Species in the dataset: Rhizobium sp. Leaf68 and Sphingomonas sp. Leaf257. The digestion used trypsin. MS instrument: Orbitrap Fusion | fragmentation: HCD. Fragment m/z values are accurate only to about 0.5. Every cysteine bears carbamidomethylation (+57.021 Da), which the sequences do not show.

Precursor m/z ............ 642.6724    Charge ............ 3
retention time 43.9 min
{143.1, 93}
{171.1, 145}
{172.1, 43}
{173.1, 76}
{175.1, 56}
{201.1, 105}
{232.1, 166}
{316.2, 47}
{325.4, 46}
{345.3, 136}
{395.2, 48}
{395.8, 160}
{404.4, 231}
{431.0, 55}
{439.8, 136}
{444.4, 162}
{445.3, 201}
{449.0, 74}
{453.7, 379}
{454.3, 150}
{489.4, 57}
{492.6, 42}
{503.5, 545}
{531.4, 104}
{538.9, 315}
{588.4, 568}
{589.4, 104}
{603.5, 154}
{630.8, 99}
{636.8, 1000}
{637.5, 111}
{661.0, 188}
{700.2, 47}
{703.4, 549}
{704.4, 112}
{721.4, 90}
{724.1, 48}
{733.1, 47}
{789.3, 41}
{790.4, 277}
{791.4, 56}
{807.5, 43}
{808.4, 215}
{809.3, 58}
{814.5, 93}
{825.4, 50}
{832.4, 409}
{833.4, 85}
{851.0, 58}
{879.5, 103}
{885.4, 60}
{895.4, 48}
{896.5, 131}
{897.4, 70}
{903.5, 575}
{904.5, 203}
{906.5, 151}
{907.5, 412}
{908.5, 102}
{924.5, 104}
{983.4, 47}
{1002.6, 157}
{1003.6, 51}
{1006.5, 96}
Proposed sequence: QPVREGASVVAEDGSVIGR
Confidence in the match: confident, 99%
Calculated mass: 1924.9967 Da
Error: -0.7 ppm
Backbone bonds with an ion: 13 of 18
Annotation: 173.1 y3++, 175.1 y1, 232.1 y2, 345.3 y3, 444.4 y4, 453.7 b9-H2O++, 503.5 b10-H2O++, 531.4 y5, 538.9 b11-H2O++, 588.4 y6, 589.4 y6 isotope, 603.5 b12-H2O++, 630.8 y13++, 636.8 precursor-H2O+++, 661.0 b13-H2O++, 703.4 y7, 704.4 y7 isotope, 721.4 b7-NH3, 807.5 b8-H2O, 808.4 b8-NH3, 809.3 b8-NH3 isotope, 814.5 y8-H2O, 825.4 b8, 832.4 y8, 833.4 y8 isotope, 851.0 y17++, 885.4 y9-H2O, 903.5 y9, 904.5 y9 isotope, 906.5 b9-H2O, 924.5 b9, 1002.6 y10, 1003.6 y10 isotope, 1006.5 b10-NH3